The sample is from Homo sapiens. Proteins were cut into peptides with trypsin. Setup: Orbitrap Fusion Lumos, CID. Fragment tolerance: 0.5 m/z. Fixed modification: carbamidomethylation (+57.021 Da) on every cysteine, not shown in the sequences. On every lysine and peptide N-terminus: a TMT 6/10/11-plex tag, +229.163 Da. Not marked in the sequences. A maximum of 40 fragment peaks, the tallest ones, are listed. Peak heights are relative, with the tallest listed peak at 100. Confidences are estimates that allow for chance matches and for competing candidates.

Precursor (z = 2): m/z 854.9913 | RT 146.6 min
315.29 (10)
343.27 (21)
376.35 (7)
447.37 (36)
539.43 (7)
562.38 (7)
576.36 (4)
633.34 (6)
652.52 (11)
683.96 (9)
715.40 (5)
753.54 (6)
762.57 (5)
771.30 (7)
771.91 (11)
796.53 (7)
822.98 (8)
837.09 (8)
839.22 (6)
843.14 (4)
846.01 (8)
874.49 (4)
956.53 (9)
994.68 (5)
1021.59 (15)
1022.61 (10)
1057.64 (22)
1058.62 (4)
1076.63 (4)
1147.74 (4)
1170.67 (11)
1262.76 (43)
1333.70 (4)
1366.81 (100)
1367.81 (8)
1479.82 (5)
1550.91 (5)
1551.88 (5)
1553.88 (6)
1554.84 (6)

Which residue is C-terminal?
K = lysine.

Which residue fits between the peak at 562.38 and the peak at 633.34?
Observed 70.96, residue mass 71.04, matched to alanine (A).

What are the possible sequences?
{"LPVITCYADAK": "almost certain"}

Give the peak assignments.
y(10)+ (1366.81); b(9)+ (1262.76); y(2)+ (447.37); y(7)+ (1057.64); b(1)+ (343.27); y(8)+ (1170.67); b(4)+ (652.52); a(1)+ (315.29); y(10)++ (683.96); y(6)+ (956.53); precursor-H2O++ (846.01); y(10)+ 13C (1367.81); y(1)+ (376.35); y(5)+ (796.53); b(3)+ (539.43); y(3)+ (562.38); y(4)+ (633.34); b(5)+ (753.54); b(10)+ (1333.70); b(8)+ (1147.74); b(7)+ (1076.63)